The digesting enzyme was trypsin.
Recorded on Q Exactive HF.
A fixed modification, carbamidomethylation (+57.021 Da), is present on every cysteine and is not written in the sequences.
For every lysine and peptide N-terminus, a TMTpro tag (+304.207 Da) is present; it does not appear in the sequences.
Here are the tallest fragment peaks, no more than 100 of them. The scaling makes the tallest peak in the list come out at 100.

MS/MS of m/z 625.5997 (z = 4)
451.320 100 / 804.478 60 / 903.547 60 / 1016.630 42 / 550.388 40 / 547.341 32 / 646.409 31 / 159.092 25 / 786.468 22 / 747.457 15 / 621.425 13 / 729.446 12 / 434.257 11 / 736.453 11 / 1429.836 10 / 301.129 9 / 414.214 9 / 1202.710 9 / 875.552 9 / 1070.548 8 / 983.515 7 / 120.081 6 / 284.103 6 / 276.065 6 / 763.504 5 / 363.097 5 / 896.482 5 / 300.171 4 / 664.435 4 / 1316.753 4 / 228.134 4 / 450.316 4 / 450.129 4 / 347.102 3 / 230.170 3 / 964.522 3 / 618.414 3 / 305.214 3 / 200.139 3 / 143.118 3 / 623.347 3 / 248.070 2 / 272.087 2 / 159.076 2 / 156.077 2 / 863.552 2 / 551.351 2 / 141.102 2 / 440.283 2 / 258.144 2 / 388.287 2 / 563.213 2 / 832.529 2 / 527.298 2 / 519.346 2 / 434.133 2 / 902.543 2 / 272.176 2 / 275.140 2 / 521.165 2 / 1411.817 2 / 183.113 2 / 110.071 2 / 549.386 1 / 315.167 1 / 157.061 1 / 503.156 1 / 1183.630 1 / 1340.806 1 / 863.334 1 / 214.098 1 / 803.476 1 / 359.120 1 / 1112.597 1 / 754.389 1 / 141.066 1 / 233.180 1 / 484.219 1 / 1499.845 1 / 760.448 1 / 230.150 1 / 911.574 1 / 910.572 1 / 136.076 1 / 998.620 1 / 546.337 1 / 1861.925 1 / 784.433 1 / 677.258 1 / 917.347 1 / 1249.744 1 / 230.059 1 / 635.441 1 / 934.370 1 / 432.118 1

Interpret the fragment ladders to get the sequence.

Taking the precursor at m/z 625.5997 with its charge of 4+, we get a neutral mass of 2498.370 Da.

Stepping through the y ions from the C-terminus, beginning from water plus a proton (19.018):
y1 451.320: +432.302 = K(+304.21)
y2 550.388: +99.068 = V
y3 621.425: +71.037 = A
y4 736.453: +115.028 = D
y5 896.482: +160.029 = C(+57.02)
y6 983.515: +87.033 = S
y7 1070.548: +87.033 = S
y8 1183.630: +113.082 = L/I
The whole peptide (MH+) lies 1315.75 above the last y ion, matching an unresolved gap

In the b series, reading runs from the N-terminus and begins at a proton (1.007):
b1 434.257: +433.250 = E with the terminal +304.21
b2 547.341: +113.084 = L/I
b3 646.409: +99.068 = V
b4 747.457: +101.048 = T
b5 804.478: +57.021 = G
b6 903.547: +99.069 = V
b7 1016.630: +113.083 = L/I
b8 1202.710: +186.080 = W
b9 1316.753: +114.043 = N
b10 1429.836: +113.083 = L/I

ELVTGVLWNLSSCDAVK, calculated mass 2498.370 Da, is the peptide that was matched. The steps do not tell L from I, so the letters chosen there are not shown by the ladders.

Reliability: very high
Peaks accounted for: TG-H2O internal = 141.07, TG internal = 159.08, imm. W = 159.09, NL-CO internal = 200.14, NL internal = 228.13, SC-H2O internal = 230.06, SC internal = 248.07, VTG internal = 258.14, LW-CO internal = 272.18, CD internal = 276.07, LW internal = 300.17, WN internal = 301.13, cleaved tag = 305.21, NLS internal = 315.17, CDA internal = 347.10, SCD internal = 363.10, LWN internal = 414.21, SCDA internal = 434.13, b1 = 434.26, SSCD internal = 450.13, y1 = 451.32, a2 = 519.35, LWNL internal = 527.30, b2 = 547.34, y2 = 550.39, a3 = 618.41, y3 = 621.43, b3 = 646.41, b4-H2O = 729.45, y4 = 736.45, b4 = 747.46, b5-H2O = 786.47, b5 = 804.48, a6 = 875.55, y5 = 896.48, b6 = 903.55, y6 = 983.52, b7-H2O = 998.62, b7 = 1016.63, y7 = 1070.55, y8 = 1183.63, b8 = 1202.71, b9 = 1316.75, b10-H2O = 1411.82, b10 = 1429.84, b11-NH3 = 1499.85, b14-NH3 = 1861.93